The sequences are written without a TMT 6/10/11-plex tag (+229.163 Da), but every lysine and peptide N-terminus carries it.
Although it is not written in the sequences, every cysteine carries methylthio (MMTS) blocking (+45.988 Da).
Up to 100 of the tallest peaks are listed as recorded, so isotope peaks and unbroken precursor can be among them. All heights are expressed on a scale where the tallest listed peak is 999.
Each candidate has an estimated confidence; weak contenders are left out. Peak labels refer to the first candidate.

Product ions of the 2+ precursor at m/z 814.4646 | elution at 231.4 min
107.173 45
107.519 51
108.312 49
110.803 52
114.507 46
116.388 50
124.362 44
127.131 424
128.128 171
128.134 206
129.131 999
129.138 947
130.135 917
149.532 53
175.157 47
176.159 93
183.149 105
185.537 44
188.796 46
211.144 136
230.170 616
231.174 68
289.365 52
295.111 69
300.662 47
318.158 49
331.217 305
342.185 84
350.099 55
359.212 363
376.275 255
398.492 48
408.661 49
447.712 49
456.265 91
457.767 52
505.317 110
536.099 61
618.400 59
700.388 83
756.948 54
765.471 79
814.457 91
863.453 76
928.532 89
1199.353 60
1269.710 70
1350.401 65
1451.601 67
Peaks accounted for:
y1+ +K	376.275
y2+ +E	505.317
y3+ +I	618.400
y4+ +F	765.471
y5+ +Y	928.532
y8+ +PLM	1269.710
b1+ +E	359.212
b2+ +P	456.265
b4+ +LM	700.388
b5+ +Y	863.453
a1+	331.217
p++	814.457
int. PL-CO	183.149
int. PL	211.144
int. MY	295.111
int. PLM	342.185
whole tag	230.170
reporter ion	127.131
reporter ion	128.128
reporter ion	128.134
reporter ion	129.131
reporter ion	129.138
reporter ion	130.135
whole tag M+1	231.174
Possible identities:
1. EPLMYFIEK (0.99)
Elemental formula: C72[13C]8H124N12[15N]2O19S
Error: +3.0 ppm
Share of listed intensity explained: 83%
Source protein: Myomesin 2 (MYOM2, G1T4T6)
Residues: 490-498
Precursor neutral mass: 1626.915 Da
Residues whose order the peaks leave open: L3-M4

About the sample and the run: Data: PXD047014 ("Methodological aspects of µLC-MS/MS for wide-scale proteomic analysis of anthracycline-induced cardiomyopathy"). Source organism: Oryctolagus cuniculus. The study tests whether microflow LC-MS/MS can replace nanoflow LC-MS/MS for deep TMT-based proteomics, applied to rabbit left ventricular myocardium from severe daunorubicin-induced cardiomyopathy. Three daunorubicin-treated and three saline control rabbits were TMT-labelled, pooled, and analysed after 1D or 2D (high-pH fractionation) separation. Sample details: strain: New Zealand White; material: left ventricular myocardium; tmt channels: daunorubicin-treated and saline control, 3 animals each. For digestion, trypsin was used. Data were collected with HCD fragmentation on Q Exactive.